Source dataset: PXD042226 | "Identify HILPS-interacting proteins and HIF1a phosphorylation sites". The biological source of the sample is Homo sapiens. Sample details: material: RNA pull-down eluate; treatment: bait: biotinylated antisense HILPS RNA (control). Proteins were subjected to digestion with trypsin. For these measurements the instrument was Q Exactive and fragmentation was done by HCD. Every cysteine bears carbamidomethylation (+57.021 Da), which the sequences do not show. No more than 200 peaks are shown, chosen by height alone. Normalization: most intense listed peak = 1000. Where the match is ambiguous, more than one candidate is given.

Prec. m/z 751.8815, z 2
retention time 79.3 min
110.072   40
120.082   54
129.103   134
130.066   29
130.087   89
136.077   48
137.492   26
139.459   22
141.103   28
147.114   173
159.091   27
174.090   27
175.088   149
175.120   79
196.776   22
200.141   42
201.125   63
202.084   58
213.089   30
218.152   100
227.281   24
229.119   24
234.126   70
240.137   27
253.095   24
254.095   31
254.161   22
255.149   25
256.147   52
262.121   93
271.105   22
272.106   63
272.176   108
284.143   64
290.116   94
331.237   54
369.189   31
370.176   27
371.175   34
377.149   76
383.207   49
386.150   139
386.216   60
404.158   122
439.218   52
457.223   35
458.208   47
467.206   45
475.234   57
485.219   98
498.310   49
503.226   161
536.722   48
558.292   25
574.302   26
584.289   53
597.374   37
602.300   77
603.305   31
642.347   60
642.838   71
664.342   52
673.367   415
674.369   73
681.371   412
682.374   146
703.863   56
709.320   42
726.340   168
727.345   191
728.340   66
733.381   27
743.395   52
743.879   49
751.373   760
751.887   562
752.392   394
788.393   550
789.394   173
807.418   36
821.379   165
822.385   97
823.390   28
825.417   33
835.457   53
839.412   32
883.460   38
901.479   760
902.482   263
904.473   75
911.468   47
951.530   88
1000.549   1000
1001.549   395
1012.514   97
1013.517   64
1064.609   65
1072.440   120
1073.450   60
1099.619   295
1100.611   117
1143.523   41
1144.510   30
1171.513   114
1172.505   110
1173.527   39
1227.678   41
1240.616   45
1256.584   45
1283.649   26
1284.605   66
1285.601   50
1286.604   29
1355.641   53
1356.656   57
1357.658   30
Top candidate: GGSW(+15.99)VVIDSSINPR, 0.90
Modified residues: oxidation on W4
Molecular formula: C65H103N19O22
Error: -2.7 ppm
Share of listed intensity explained: 53%
Bond coverage: 9 of 13
Protein match: Acetyl-CoA carboxylase 1 (ACACA, Q13085)
Position in protein: 2090-2103
Observed mass: 1501.748 Da
Stretches of unproven order: G1-S3, S9-I11
Annotated peaks:
W immonium	159.091
a(3)+	174.090
y(1)+	175.120
int. SI	201.125
b(3)+	202.084
int. ID	229.119
y(2)-H2O+	254.161
y(2)-NH3+	255.149
int. SW(+15.99)-CO	262.121
int. SW(+15.99)-H2O	272.106
y(2)+	272.176
int. SW(+15.99)	290.116
y(3)-NH3+	369.189
b(4)-H2O+	386.150
y(3)+	386.216
b(4)+	404.158
a(5)+	475.234
b(5)-H2O+	485.219
b(5)+	503.226
a(6)+	574.302
b(6)-H2O+	584.289
b(6)+	602.300
b(6)+ iso1	603.305
y(11)-H2O++	642.347
y(11)-NH3++	642.838
y(6)+	673.367
y(6)+ iso1	674.369
prec++	751.887
prec++ iso1	752.392
y(7)+	788.393
y(7)+ iso1	789.394
y(8)-H2O+	883.460
y(8)+	901.479
y(8)+ iso1	902.482
y(9)+	1000.549
y(9)+ iso1	1001.549
y(10)+	1099.619